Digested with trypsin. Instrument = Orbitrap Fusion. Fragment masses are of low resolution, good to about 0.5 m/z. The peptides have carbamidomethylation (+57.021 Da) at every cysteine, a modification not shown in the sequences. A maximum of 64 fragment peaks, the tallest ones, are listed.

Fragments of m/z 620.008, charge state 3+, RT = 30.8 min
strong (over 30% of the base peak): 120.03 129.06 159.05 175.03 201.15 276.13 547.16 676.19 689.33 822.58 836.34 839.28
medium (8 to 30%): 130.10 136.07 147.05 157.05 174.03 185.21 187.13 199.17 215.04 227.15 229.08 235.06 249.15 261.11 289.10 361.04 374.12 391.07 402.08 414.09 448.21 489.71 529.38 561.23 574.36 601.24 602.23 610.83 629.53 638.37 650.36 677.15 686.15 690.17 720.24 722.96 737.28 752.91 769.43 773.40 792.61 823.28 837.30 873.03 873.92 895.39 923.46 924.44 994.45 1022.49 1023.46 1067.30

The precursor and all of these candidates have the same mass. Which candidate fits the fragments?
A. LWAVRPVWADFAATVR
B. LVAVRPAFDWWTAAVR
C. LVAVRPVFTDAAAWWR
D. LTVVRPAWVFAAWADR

Candidate D.

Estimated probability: 99%
Ion assignments: 175.03 [y1], 361.04 [y3], 547.16 [y4], 689.33 [y6], 836.34 [y7], 561.23 [y9++], 822.58 [y14++], 873.03 [y15++], 215.04 [b2], 923.46 [b8], 1022.49 [b9], 157.05 [y1-H2O], 601.24 [y5-NH3], 187.13 [a2], 638.37 [a6], 120.03 [imm(F)], 159.05 [imm(W)], 690.17 [y6 M+1], 837.30 [y7 M+1]